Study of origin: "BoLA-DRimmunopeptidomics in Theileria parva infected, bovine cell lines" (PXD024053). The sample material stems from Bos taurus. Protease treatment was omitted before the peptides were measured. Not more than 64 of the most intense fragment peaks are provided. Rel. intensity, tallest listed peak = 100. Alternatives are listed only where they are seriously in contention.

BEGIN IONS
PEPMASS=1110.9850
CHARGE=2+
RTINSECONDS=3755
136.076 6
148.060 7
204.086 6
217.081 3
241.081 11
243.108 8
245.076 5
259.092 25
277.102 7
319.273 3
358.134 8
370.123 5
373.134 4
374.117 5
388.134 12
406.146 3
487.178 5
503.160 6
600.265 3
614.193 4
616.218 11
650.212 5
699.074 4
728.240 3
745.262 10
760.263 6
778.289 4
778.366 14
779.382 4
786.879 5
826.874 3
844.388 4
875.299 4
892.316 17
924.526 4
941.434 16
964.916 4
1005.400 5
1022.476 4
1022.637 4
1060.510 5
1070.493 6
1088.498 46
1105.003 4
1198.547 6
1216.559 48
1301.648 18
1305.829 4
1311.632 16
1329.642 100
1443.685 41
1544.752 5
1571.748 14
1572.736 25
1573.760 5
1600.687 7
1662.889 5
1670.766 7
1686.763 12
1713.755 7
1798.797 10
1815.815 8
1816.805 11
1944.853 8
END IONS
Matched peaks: y1 +E (148.06) | y2 +E (277.10) | y3 +E (406.15) | y5 +DE (650.21) | y7 +NQ (892.32) | y8 +I (1005.40) | b2 +ES (217.08) | b6 (778.37) | b7 +Y (941.43) | b8 +F (1088.50) | b9 +Q (1216.56) | b10 +I (1329.64) | b11 +N (1443.69) | b12 +Q (1571.75) | b13 +D (1686.76) | b14 +E (1815.82) | b15 +E (1944.85) | y2-H2O (259.09) | y3-H2O (388.13) | y6-H2O (760.26) | b8-H2O (1070.49) | b9-H2O (1198.55) | b9-NH3++ (600.27) | b10-H2O (1311.63) | b14-NH3 (1798.80) | a8 (1060.51) | a10 (1301.65) | int. NQ (243.11) | int. DE (245.08) | int. NQD (358.13) | int. QDE (373.13) | int. DEE (374.12) | int. NQDE (487.18) | int. DEEE (503.16) | imm. Y (136.08) | b14 iso1 (1816.81)
Proposed sequence: ESYELRYFQINQDEEEE
Chance of being right: 0.99
Modified residues: none; Formula: C96H137N23O38; Theoretical neutral mass: 2219.9495 Da; Mass error: +2.7 ppm; Share of listed intensity explained: 76%; Cleavages seen: 12 of 16; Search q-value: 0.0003; Protein: Large ribosomal subunit protein eL22 (RPL22, A0AAA9SFF8); Neutral mass: 2219.955 Da; Stretches of unproven order: E1-S2, Y3-R6